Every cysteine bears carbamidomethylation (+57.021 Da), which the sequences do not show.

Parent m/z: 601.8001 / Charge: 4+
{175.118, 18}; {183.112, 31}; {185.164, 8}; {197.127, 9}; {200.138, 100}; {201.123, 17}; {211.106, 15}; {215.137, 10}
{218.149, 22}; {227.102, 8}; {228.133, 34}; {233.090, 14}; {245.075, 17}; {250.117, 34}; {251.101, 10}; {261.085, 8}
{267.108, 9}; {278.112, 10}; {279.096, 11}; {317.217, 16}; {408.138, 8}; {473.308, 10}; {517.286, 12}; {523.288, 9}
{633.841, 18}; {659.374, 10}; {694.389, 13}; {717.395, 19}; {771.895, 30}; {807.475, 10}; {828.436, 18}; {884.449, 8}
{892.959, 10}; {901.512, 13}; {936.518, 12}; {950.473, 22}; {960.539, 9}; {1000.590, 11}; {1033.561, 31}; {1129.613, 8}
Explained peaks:
- y2, 218.149
- y3, 317.217
- y5, 473.308
- y7, 659.374
- y9, 901.512
- y11, 1129.613
- y12 2+, 633.841
- y14 2+, 771.895
- y15 2+, 828.436
- y16 2+, 892.959
- y17 2+, 950.473
- b2, 228.133
- y2-NH3, 201.123
- y16-NH3 2+, 884.449
- b2-NH3, 211.106
- a2, 200.138
- internal-DE, 245.075
- internal-NY-CO, 250.117
- internal-YD-CO, 251.101
- internal-EH, 267.108
- internal-NY, 278.112
- internal-YD, 279.096
- internal-YDE, 408.138
Peptide call: NLNYDEIFEHEVKNGEGVVAK
Estimated probability: 0.99
Molecular formula: C106H162N28O36
Calculated mass: 2403.1707 Da
Explained intensity: 66%
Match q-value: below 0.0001
Observed mass: 2403.171 Da
Residues the ladder does not order: N1-L2, N3-Y4, F8-E9, E11-V12, K13-N14, G15-E16, G17-V18, A20-K21

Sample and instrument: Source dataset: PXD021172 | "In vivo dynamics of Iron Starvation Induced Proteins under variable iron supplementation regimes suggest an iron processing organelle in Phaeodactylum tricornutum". Source organism: Phaeodactylum tricornutum. Experimental condition: material: cells. Proteolysis: trypsin. MS used: Q Exactive Plus.